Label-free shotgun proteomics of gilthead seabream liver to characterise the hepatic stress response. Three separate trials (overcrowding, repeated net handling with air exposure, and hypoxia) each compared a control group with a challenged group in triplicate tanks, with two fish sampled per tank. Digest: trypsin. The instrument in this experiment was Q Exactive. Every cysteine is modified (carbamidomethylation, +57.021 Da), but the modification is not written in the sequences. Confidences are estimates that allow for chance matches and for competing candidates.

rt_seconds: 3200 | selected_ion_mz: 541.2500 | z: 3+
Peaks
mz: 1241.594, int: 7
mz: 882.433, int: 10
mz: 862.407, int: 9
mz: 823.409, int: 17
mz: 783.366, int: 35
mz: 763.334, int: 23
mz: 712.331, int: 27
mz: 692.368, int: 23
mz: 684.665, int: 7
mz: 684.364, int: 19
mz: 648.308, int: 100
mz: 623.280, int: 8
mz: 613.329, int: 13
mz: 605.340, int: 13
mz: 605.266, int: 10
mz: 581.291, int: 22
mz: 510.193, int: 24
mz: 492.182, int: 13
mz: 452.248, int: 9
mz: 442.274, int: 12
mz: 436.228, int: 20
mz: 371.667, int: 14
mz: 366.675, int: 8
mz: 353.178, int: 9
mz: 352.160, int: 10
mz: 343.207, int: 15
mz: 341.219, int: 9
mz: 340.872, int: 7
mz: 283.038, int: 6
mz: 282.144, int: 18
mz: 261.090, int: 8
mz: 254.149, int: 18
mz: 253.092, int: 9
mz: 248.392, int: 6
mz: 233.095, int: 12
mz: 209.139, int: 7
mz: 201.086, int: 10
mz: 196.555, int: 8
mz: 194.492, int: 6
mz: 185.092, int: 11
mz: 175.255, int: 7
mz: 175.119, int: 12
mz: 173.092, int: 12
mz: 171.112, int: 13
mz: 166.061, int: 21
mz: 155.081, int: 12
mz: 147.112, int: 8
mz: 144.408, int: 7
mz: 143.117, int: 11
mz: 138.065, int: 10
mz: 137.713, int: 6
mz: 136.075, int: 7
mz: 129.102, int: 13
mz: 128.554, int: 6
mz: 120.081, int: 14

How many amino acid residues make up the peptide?
13 residues long.

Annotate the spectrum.
- 175.12: y1
- 436.23: y3
- 648.31: y5
- 763.33: y6
- 862.41: y7
- 166.06: b1
- 253.09: b2
- 510.19: b4
- 623.28: b5
- 492.18: b4-H2O
- 605.27: b5-H2O
- 371.67: b6-H2O²⁺
- 138.07: a1
- 352.16: internal HVD
- 120.08: F immonium

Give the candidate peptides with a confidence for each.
{"(+27.99)-HSEQIHVDPDNFR": "90%"}

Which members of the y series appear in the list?
y1, y3, y5, y6 and y7.